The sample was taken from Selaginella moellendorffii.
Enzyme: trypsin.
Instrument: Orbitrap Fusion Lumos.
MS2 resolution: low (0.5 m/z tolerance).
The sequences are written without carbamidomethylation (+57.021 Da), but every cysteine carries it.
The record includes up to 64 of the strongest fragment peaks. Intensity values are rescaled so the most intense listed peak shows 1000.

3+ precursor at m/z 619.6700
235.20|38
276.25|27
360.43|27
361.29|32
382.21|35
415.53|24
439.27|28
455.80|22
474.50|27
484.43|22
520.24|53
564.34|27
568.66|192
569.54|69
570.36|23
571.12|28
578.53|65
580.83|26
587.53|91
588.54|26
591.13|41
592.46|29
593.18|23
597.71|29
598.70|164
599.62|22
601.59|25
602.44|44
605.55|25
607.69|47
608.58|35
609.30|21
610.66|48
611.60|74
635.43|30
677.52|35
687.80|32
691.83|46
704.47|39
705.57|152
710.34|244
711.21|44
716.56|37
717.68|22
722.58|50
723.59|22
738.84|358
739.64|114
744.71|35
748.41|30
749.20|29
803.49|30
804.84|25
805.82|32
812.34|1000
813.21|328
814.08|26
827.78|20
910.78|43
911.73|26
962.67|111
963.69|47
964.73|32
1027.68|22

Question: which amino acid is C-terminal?
Arginine, symbol R.

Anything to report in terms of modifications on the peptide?
Yes, namely oxidation on M2.

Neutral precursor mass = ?
The value is 1855.988 Da, the product of (m/z − 1.00728) and 3.

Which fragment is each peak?
484.43 -> y_4, 910.78 -> y_8, 568.66 -> y_10++, 710.34 -> y_13++, 738.84 -> y_14++, 812.34 -> y_15++, 235.20 -> b_2, 382.21 -> b_3, 439.27 -> b_4, 722.58 -> b_7, 704.47 -> b_7-H2O, 723.59 -> b_7 M+1, 911.73 -> y_8 M+1

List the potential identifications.
1. SM(+15.99)FGPSVPKPTDILVPR (0.99)